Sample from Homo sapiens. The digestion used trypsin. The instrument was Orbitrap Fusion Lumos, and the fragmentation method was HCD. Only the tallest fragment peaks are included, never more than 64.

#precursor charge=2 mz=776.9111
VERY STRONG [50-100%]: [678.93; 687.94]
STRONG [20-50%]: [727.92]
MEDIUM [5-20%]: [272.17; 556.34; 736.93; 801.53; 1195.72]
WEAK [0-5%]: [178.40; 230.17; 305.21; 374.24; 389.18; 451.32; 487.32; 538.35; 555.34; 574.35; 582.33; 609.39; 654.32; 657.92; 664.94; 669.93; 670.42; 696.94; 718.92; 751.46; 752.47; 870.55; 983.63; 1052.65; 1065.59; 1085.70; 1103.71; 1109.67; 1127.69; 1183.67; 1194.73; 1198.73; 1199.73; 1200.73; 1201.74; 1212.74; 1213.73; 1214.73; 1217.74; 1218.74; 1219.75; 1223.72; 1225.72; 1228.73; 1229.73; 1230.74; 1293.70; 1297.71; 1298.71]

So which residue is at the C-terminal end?
That is arginine (R).

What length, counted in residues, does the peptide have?
Length: 7 residues.

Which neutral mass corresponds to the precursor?
M = (m/z − 1.00728) × 2 = 1551.808 Da.

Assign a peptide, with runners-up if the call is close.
{"(+304.21)-S(+79.97)LS(+79.97)PK(+304.21)PR": "99%"}

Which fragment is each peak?
y(2)+ 272.17 | cleaved tag 305.21 | b(2)-H3PO4+ 487.32 | b(3)-H3PO4+ 654.32 | prec-H3PO4++ 727.92 | y(4)+ 801.53 | y(5)-H3PO4+ 870.55 | y(6)-H3PO4+ 983.63 | b(5)-H3PO4+ 1183.67

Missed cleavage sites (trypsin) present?
Count: 0.

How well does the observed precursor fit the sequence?
Taking 776.9109 as the calculated m/z, the error equals +0.3 ppm.

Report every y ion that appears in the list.
y2 and y4.